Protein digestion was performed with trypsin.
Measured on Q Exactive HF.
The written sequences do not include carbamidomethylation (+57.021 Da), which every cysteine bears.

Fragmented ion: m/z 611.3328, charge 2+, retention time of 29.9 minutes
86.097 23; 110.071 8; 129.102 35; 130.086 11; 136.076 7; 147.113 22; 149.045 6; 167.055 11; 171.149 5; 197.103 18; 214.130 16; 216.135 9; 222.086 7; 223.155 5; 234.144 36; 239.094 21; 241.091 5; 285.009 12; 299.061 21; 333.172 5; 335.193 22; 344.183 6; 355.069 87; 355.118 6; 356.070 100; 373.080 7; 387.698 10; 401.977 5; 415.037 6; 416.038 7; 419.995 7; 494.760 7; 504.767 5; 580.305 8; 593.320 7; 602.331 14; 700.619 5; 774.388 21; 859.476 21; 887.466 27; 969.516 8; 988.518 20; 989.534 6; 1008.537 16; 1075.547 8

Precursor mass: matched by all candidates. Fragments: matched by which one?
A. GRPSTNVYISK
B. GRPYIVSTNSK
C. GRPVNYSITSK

Option: C; peptide: GRPVNYSITSK. Tally of matched b and y ions: 8 for A, 8 for B and 13 for C.

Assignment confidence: confident, 99%
Explained peaks:
immonium L/I: 86.097
y1-H2O: 129.102
y1-NH3: 130.086
immonium Y: 136.076
y1: 147.113
b2-NH3: 197.103
b2: 214.130
y2-H2O: 216.135
y2: 234.144
y3: 335.193
b6++: 344.183
b7++: 387.698
b9++: 494.760
y9++: 504.767
precursor-H2O++: 602.331
b7: 774.388
a8: 859.476
b8: 887.466
b9: 988.518
y9: 1008.537
b10: 1075.547